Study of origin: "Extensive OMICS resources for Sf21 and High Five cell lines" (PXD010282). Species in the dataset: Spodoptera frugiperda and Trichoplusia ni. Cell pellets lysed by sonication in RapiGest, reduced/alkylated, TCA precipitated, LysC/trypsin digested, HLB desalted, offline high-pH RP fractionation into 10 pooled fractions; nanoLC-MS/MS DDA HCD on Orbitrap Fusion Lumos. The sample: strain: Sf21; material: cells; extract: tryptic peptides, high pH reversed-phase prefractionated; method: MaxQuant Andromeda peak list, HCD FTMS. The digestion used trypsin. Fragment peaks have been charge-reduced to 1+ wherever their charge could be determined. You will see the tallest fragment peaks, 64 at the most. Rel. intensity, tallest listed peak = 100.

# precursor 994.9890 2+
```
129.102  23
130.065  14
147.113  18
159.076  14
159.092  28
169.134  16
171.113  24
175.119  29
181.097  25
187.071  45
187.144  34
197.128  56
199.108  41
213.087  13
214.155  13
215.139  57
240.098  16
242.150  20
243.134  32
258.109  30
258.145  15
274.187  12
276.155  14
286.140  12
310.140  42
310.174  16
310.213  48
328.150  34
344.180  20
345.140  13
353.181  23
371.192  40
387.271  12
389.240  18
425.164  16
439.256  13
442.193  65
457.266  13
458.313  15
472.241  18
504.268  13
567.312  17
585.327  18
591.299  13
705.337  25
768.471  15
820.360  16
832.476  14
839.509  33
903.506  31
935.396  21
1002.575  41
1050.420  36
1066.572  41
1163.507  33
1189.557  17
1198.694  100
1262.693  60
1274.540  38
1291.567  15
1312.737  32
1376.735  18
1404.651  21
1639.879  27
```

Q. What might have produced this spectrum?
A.
1) ITLEQIQLDDDNSDLEK (confidence 99%)

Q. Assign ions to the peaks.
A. b2 215.139, b2-H2O 197.128, b3-H2O 310.213, int(LEQ) 371.192, y11-NH3 1274.540, y9 1050.420, a2 187.144, y10 1163.507, y6 705.337, int(LEQ-H2O) 353.181, y1-H2O 129.102, y12 1404.651, y8 935.396, int(TLE) 344.180, b5 585.327, y3 389.240, int(TLEQ) 472.241, y1 147.113, b5-H2O 567.312, y2-H2O 258.145, y11 1291.567, y2 276.155, y4 504.268, b4 457.266, b4-H2O 439.256, y5 591.299

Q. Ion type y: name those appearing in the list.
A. y1, y2, y3, y4, y5, y6, y8, y9, y10, y11 and y12.

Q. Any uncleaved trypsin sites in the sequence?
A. No.